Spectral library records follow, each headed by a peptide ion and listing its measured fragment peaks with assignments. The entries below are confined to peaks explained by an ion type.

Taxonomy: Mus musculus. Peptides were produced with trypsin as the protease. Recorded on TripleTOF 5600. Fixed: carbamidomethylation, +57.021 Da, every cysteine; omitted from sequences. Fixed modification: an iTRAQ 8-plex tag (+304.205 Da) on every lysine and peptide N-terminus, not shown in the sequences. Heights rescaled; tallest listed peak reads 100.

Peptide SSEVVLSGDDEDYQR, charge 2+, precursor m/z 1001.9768
158.095 10.23 "y(1)-NH3"
175.120 34.29 "y(1)"
286.154 10.69 "y(2)-NH3"
303.183 15.35 "y(2)"
392.241 47.91 "b(1)"
449.212 8.53 "y(3)-NH3"
451.278 7.47 "a(2)"
461.263 8.53 "b(2)-H2O"
466.249 100.00 "y(3)"
479.286 19.67 "b(2)"
580.317 13.67 "a(3)"
581.265 22.20 "y(4)"
590.303 12.43 "b(3)-H2O"
608.317 56.78 "b(3)"
707.382 79.48 "b(4)"
710.312 67.07 "y(5)"
806.461 74.03 "b(5)"
808.326 8.98 "y(6)-NH3"
825.336 55.08 "y(6)"
901.542 13.73 "b(6)-H2O"
919.541 67.13 "b(6)"
940.371 14.56 "y(7)"
992.969 16.01 "precursor-H2O 2+"
997.398 36.29 "y(8)"
1006.575 22.17 "b(7)"
1084.403 31.02 "y(9)"
1197.499 18.77 "y(10)"
1293.648 25.76 "b(10)"
1296.584 44.98 "y(11)"
1395.618 34.11 "y(12)"
1422.672 6.82 "b(11)"
Assignment confidence: confident, 99%

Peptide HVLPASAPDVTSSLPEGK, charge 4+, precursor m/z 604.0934
110.070 14.87 "imm. H"
256.127 9.22 "PAS internal"
284.121 9.15 "APD internal"
305.209 22.22 "tag ion"
312.154 14.40 "PDV internal"
327.165 15.45 "PASA internal"
376.242 6.04 "b(4) 2+"
413.201 11.47 "PDVT internal"
442.268 52.20 "b(1)"
451.312 28.29 "y(1)"
508.336 49.56 "y(2)"
513.338 13.80 "a(2)"
539.242 20.88 "PASAPD internal"
541.337 70.82 "b(2)"
619.370 9.06 "y(3)-H2O"
637.352 7.38 "b(10)-H2O 2+"
637.380 29.20 "y(3)"
654.422 100.00 "b(3)"
717.410 6.06 "y(4)-NH3"
734.434 99.90 "y(4)"
822.508 8.63 "b(5)"
891.537 21.84 "b(6)-H2O"
962.566 27.02 "b(7)-H2O"
980.589 13.07 "b(7)"
1192.655 45.76 "b(9)"
Assignment confidence: confident, 99%